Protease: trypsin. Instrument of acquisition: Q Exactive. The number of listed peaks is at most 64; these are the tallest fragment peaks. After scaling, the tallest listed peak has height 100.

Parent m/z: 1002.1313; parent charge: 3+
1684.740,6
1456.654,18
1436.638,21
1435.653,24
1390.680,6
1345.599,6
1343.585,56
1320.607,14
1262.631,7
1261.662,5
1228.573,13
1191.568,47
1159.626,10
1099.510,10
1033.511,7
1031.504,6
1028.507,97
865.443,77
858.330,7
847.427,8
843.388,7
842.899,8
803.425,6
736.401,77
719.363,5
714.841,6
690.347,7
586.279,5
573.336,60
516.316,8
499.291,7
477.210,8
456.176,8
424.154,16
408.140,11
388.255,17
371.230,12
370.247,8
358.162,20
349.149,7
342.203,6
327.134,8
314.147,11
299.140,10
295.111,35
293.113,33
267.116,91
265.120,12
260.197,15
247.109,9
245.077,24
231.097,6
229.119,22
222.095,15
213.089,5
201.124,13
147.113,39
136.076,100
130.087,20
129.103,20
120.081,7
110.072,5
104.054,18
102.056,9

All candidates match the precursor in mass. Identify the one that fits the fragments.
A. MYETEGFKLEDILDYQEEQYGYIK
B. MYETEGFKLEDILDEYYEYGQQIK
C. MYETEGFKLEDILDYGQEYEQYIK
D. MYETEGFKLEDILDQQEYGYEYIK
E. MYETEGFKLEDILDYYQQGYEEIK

Selected: B, MYETEGFKLEDILDEYYEYGQQIK.

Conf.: firm, 99%
Peak annotations:
147.11: y1
260.20: y2
388.26: y3
516.32: y4
573.34: y5
736.40: y6
865.44: y7
1028.51: y8
1191.57: y9
1320.61: y10
1435.65: y11
295.11: b2
424.15: b3
858.33: b7
1099.51: b9
1343.59: b11
1456.65: b12
842.90: b14++
129.10: y1-H2O
130.09: y1-NH3
370.25: y3-H2O
371.23: y3-NH3
499.29: y4-NH3
847.43: y7-H2O
267.12: a2
201.12: internal-DI-CO
213.09: internal-ET-H2O
229.12: internal-DI
231.10: internal-ET
245.08: internal-ED
265.12: internal-YE-CO
293.11: internal-YE
299.14: internal-YY-CO
314.15: internal-GQQ
327.13: internal-YY
342.20: internal-DIL
349.15: internal-YGQ
358.16: internal-LED
408.14: internal-DEY
456.18: internal-EYY
477.21: internal-YGQQ
102.06: imm E
104.05: imm M
120.08: imm F
136.08: imm Y